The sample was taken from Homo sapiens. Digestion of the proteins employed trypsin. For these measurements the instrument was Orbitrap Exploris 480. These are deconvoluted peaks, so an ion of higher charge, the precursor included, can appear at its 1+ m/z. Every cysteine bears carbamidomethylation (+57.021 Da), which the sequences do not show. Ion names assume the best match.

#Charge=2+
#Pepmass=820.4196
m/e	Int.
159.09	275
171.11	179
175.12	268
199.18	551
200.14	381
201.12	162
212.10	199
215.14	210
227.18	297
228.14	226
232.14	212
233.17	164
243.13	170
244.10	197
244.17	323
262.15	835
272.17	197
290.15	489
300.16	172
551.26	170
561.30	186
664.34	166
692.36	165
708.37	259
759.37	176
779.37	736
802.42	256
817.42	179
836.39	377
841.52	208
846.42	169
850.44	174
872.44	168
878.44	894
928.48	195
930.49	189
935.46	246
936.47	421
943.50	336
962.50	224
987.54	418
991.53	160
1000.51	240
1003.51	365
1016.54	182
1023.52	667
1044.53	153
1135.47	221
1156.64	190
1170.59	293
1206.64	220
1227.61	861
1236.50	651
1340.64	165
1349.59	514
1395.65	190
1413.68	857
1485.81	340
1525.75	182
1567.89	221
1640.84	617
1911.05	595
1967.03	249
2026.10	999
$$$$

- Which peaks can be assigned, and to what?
  175.12 -> y1, 199.18 -> a2, 227.18 -> b2, 232.14 -> y2, 244.10 -> internal-GEG, 561.30 -> y5, 708.37 -> y6, 936.47 -> y8, 1023.52 -> y9, 1170.59 -> y10, 1227.61 -> y11, 1395.65 -> y13-H2O, 1413.68 -> y13

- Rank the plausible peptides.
  LLGEGFSDLFLTDGR (prob. 99%)

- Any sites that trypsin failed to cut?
  None present.